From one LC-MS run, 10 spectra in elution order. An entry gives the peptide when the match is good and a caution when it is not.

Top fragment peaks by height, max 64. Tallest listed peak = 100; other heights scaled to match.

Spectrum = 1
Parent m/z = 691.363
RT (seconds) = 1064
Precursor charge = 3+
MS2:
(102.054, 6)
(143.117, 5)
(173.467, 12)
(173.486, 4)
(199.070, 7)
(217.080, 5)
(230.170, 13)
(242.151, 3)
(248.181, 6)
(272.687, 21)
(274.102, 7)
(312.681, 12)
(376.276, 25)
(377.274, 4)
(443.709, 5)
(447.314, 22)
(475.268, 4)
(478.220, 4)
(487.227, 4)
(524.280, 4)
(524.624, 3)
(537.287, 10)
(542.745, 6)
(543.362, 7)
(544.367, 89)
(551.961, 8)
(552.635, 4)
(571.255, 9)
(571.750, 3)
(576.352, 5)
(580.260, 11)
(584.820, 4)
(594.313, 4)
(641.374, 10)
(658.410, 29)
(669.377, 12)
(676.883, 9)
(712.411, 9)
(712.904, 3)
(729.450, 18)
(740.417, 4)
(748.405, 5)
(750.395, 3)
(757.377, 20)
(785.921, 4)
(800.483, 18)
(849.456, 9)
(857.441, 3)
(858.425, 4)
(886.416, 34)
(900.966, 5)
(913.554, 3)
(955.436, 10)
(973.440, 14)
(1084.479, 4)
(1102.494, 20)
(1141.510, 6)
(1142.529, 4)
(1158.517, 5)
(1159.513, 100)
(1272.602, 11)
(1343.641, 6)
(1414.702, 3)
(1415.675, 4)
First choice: none found

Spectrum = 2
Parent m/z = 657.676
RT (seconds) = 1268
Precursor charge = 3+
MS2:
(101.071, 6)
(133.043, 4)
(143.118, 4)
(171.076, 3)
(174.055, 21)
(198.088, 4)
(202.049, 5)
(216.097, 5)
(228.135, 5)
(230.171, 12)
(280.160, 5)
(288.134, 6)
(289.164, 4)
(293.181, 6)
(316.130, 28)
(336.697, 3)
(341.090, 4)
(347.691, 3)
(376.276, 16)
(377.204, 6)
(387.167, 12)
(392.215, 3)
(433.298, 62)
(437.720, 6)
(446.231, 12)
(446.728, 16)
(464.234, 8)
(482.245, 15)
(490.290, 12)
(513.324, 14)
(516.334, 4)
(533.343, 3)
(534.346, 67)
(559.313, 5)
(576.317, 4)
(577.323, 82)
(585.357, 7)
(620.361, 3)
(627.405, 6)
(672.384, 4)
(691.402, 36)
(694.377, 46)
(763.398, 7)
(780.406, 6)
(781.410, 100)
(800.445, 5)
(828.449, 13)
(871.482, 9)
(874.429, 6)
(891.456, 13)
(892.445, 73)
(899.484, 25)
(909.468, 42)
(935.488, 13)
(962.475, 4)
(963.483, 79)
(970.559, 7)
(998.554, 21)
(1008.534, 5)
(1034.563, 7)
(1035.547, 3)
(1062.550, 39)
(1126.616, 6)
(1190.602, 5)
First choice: (+229.16)-M(+15.99)LSPW(+31.99)AVQSC(+57.02)TGK(+229.16)
Assignment confidence: 0.90
Could also be: n/a
Bond coverage: 11 of 12; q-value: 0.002; Residues the ladder does not order: P4-W5
Fragment ions:
  781.410 y(5)
  577.323 b(3)
  963.483 b(6)
  892.445 b(5)
  534.346 y(3)
  433.298 y(2)
  694.377 y(4)
  909.468 y(6)
  1062.550 b(7)
  316.130 PW(+31.99) internal
  899.484 b(6)-CH4SO
  998.554 b(7)-CH4SO
  376.276 y(1)
  446.728 y(6)-NH3++
  513.324 b(3)-CH4SO
  891.456 y(6)-H2O
  828.449 b(5)-CH4SO
  935.488 a(6)
  230.171 whole tag
  387.167 PW(+31.99)A internal
  446.231 y(6)-H2O++
  490.290 b(2)
  763.398 y(5)-H2O
  874.429 b(5)-H2O
  377.204 b(1)
  101.071 imm(Q)
  1126.616 b(8)-CH4SO
  288.134 PW(+31.99)-CO internal
  1190.602 b(8)
  1008.534 y(7)
  228.135 VQ internal
  216.097 QS internal
  559.313 b(3)-H2O
  198.088 QS-H2O internal
  133.043 imm(C(cam))
  516.334 y(3)-H2O
  347.691 y(4)++

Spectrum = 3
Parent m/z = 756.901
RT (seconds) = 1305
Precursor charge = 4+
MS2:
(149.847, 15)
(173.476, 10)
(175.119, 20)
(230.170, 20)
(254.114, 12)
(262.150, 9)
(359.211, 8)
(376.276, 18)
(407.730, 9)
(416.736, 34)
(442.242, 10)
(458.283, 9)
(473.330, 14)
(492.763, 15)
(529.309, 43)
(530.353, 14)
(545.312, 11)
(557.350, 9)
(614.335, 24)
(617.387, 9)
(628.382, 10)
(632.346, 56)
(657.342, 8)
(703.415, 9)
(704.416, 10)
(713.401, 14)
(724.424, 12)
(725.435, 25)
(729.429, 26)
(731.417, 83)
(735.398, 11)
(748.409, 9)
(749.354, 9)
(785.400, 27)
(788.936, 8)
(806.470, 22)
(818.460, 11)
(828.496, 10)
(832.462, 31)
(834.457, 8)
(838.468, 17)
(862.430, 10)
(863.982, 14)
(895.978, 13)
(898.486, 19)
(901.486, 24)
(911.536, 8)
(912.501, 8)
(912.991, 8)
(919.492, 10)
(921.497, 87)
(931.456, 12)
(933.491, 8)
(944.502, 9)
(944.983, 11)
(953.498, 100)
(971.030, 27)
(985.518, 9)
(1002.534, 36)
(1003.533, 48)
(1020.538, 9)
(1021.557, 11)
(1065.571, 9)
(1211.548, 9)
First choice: (+229.16)-EVSSVTSTVN(+0.98)DVEK(+229.16)DM(+15.99)VTVPGTVR
Assignment confidence: 0.90
Could also be: n/a
Bond coverage: 18 of 23; Residues the ladder does not order: K14-M16, P20-V23
Fragment ions:
  953.498 y(15)++
  921.497 y(15)-CH4SO++
  731.417 b(5)
  632.346 b(4)
  529.309 y(5)
  1002.534 b(8)-H2O
  832.462 b(6)
  729.429 y(7)
  901.486 b(7)-H2O
  614.335 b(4)-H2O
  806.470 y(13)-CH4SO++
  175.119 y(1)
  230.170 whole tag
  838.468 y(13)++
  713.401 b(5)-H2O
  863.982 y(14)-CH4SO++
  895.978 y(14)++
  724.424 y(11)++
  545.312 b(3)
  944.983 y(15)-NH3++
  628.382 y(6)
  828.496 y(8)
  919.492 b(7)
  1020.538 b(8)
  458.283 b(2)
  944.502 y(15)-H2O++
  703.415 a(5)
  911.536 y(9)-CH4SO
  788.936 y(12)++
  359.211 b(1)

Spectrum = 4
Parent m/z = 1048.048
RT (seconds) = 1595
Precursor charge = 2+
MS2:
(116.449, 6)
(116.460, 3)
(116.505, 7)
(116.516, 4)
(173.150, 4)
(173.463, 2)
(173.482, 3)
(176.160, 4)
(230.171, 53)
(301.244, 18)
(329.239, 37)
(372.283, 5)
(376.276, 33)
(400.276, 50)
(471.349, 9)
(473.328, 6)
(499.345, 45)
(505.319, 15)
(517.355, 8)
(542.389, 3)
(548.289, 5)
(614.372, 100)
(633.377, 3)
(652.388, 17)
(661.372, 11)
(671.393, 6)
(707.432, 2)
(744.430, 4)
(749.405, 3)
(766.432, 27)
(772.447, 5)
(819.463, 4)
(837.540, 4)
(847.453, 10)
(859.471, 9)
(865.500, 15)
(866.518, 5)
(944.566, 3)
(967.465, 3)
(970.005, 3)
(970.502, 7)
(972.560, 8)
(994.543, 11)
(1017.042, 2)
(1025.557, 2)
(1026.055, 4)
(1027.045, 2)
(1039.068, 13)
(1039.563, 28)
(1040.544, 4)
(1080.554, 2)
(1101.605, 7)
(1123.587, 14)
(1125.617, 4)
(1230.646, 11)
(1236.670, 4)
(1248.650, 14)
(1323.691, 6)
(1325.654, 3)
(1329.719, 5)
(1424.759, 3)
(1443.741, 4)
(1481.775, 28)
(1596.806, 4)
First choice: (+229.16)-GSSSLWPALSSC(+57.02)QQ(+0.98)K(+229.16)
Assignment confidence: 0.85
Could also be: n/a
Bond coverage: 8 of 14; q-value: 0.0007; Residues the ladder does not order: G1-S4, P7-A8, S10-C12
Fragment ions:
  230.171 whole tag
  376.276 y(1)
  505.319 y(2)
  1248.650 y(9)
  1230.646 y(9)-H2O
  661.372 b(5)
  847.453 b(6)
  548.289 b(4)
  967.465 y(6)
  633.377 y(3)
  1080.554 y(7)

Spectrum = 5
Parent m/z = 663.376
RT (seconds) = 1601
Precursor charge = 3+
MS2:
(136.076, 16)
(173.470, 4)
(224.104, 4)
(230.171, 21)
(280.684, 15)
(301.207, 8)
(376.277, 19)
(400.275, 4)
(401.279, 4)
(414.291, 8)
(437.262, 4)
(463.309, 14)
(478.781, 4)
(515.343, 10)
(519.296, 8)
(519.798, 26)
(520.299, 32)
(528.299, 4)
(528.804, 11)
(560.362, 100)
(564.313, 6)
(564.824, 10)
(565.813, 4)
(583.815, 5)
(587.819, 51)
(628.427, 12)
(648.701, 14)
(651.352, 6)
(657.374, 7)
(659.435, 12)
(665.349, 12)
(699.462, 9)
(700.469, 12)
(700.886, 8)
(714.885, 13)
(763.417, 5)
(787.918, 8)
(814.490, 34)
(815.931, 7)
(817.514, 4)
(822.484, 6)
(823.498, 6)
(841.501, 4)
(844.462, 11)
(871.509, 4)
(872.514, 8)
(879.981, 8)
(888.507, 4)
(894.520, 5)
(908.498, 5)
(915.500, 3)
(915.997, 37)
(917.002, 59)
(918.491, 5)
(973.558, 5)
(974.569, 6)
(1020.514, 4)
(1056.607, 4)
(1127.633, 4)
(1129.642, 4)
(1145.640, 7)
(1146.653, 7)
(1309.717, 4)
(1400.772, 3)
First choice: unidentified

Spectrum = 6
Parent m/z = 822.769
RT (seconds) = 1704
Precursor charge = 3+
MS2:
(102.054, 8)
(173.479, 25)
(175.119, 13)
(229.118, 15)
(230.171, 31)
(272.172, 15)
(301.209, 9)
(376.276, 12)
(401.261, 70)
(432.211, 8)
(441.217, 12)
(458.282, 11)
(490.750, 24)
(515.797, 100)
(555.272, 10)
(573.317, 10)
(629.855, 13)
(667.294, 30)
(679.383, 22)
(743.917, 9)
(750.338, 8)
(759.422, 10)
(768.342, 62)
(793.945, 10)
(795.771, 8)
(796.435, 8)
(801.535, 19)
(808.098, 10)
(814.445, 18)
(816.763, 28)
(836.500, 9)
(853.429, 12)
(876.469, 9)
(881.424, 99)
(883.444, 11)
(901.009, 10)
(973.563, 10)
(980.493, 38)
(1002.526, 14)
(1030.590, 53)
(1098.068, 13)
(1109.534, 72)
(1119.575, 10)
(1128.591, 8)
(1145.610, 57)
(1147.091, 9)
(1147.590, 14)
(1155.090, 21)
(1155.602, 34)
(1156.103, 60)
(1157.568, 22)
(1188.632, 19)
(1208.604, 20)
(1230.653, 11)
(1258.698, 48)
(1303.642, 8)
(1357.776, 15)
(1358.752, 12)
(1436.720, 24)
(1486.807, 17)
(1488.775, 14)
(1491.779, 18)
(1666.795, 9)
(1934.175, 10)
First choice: unassigned

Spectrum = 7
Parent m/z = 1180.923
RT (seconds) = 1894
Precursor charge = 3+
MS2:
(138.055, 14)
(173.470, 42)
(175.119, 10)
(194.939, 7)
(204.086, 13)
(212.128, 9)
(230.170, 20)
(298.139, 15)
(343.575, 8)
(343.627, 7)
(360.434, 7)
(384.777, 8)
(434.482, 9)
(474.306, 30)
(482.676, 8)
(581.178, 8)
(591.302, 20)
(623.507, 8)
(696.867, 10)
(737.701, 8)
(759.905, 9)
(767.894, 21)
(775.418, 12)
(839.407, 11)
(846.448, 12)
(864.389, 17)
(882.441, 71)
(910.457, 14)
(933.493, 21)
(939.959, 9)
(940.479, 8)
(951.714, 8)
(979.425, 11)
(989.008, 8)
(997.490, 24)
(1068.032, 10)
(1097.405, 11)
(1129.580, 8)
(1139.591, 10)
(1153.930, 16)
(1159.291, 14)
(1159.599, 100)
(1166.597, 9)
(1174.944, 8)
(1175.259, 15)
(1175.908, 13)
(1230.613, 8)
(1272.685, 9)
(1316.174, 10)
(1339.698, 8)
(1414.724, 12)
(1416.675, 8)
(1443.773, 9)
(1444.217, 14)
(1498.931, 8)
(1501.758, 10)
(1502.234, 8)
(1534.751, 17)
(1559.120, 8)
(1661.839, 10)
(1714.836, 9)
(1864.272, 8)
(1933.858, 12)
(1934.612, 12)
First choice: (+229.16)-M(+15.99)YDLAASPAEILAADGATPTK(+229.16)DN(+0.98)C(+57.02)DSVIR
Assignment confidence: 0.85
Could also be: n/a
Bond coverage: 10 of 28; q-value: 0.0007; Residues the ladder does not order: M1-A5, P8-A14, G16-T18, P19-K21, N23-D25, S26-I28
Fragment ions:
  1159.599 precursor-CH4SO+++
  882.441 y(14)++
  474.306 y(4)
  997.490 b(7)
  767.894 y(11)++
  933.493 b(7)-CH4SO
  230.170 whole tag
  591.302 b(3)-CH4SO
  1534.751 y(11)
  864.389 y(7)
  1175.259 precursor-NH3+++
  298.139 PAE internal
  910.457 b(6)
  775.418 b(5)-CH4SO
  979.425 y(8)
  839.407 b(5)
  175.119 y(1)
  1316.174 y(23)++
  939.959 y(15)++
  1272.685 b(21)-H2O++
  1174.944 precursor-H2O+++

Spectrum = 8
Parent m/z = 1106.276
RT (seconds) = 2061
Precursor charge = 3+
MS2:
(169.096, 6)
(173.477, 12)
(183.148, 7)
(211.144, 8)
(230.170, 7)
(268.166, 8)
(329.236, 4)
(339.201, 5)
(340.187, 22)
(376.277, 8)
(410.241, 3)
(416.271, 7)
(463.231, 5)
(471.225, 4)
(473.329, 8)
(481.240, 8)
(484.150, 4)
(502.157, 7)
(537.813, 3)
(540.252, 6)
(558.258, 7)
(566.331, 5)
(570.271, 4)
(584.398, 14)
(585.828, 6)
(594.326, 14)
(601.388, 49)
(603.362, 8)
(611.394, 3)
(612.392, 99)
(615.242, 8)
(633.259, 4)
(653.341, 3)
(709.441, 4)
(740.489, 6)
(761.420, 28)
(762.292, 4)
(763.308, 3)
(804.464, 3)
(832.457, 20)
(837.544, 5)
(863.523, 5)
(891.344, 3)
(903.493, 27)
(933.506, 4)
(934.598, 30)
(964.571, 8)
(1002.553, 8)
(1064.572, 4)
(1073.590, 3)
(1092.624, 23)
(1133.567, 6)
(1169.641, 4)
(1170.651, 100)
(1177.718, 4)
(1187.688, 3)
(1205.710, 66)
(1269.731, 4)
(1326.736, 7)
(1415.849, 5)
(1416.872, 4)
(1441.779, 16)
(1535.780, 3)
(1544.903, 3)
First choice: (+229.16)-VSPVPPGTQLPIEMSIN(+0.98)GVPAVAAC(+57.02)PQK(+229.16)
Assignment confidence: 0.90
Could also be: n/a
Bond coverage: 21 of 27; Residues the ladder does not order: P3-V4, P6-G7, P11-I12, M14-I16, P26-Q27
Fragment ions:
  1170.651 y(9)
  612.392 b(4)
  1205.710 b(10)
  601.388 y(3)
  761.420 y(4)
  903.493 y(6)
  1092.624 b(9)
  340.187 PIE internal
  832.457 y(5)
  1441.779 y(12)
  594.326 PPGTQL internal
  584.398 a(4)
  964.571 b(8)
  1002.553 y(7)
  481.240 PPGTQ internal
  211.144 LP internal
  376.277 y(1)
  268.166 VPA internal
  1326.736 y(11)
  230.170 whole tag
  558.258 PIEMS internal
  416.271 b(2)
  183.148 LP-CO internal
  169.096 PA internal
  585.828 y(9)++
  339.201 QLP internal
  1415.849 b(12)
  863.523 b(7)
  1177.718 a(10)
  471.225 PIEM internal
  709.441 b(5)
  570.271 PAVAAC(+57.02) internal
  329.236 b(1)
  1269.731 y(10)
  1073.590 y(8)
  410.241 PAVAA internal
  1544.903 b(13)
  1187.688 b(10)-H2O

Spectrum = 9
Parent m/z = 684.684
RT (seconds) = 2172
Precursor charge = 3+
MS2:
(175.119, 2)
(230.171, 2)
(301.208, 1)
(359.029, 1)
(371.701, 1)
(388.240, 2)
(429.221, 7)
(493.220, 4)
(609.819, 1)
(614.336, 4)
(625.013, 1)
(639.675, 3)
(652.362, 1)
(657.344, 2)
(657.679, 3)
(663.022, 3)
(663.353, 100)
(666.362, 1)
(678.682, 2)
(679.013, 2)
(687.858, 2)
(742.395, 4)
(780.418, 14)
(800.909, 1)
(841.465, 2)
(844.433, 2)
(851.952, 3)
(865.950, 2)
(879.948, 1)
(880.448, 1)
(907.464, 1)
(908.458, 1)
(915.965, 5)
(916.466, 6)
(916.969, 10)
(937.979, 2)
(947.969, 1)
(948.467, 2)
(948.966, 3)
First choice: (+229.16)-ASPEQVLQNLLDGNM(+15.99)R with a sodium ion in place of a proton (+21.982 Da) (unlocalised)
Assignment confidence: 0.40
Could also be: n/a
Fragment ions:
  663.353 precursor-CH4SO+++
  429.221 y(4)-CH4SO
  742.395 b(5)
  493.220 y(4)
  614.336 b(4)
  679.013 precursor-NH3+++
  841.465 b(6)
  175.119 y(1)
  388.240 b(2)
  678.682 precursor-H2O+++
  230.171 whole tag
  301.208 b(1)

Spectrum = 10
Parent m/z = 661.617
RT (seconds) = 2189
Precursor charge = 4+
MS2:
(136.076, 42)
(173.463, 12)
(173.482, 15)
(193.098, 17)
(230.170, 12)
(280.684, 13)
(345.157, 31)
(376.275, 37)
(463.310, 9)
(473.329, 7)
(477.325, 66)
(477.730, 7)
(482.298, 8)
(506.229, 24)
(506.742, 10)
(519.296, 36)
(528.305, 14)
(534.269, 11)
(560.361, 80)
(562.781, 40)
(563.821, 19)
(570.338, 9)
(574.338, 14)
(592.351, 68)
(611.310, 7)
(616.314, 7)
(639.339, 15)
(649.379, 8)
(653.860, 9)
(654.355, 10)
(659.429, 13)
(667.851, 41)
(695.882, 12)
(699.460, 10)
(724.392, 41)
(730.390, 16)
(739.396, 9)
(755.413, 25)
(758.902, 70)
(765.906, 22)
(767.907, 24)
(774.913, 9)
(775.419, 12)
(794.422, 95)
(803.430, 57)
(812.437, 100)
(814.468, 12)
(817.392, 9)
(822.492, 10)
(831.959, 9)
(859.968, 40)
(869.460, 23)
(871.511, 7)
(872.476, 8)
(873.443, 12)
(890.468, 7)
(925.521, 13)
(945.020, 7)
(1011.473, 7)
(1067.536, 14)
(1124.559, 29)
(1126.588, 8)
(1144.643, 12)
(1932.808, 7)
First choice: (+229.16)-VDGDNSH(+57.02)LPLLSALLGYDTK(+229.16)
Assignment confidence: 0.75
Could also be: n/a
Fragment ions:
  812.437 y(5)
  794.422 y(5)-H2O
  758.902 b(12)-H2O++
  592.351 y(3)
  477.325 y(2)
  803.430 b(13)++
  136.076 imm(Y)
  724.392 b(11)++
  667.851 b(10)++
  859.968 b(14)++
  562.781 b(8)++
  376.275 y(1)
  1124.559 b(8)
  755.413 y(4)
  767.907 b(12)++
  574.338 y(3)-H2O
  925.521 y(6)
  230.170 whole tag
  817.392 b(6)
  482.298 PLLSA internal
  611.310 b(9)++
  616.314 b(4)
  945.020 b(16)++
  1011.473 b(7)

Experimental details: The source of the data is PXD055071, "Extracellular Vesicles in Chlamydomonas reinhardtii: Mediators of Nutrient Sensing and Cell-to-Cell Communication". Organism(s): Chlamydomonas reinhardtii. Conditions of this sample: material: extracellular vesicles from culture medium. For digestion, trypsin was used. Spectra were acquired by HCD fragmentation; the instrument was Orbitrap Fusion.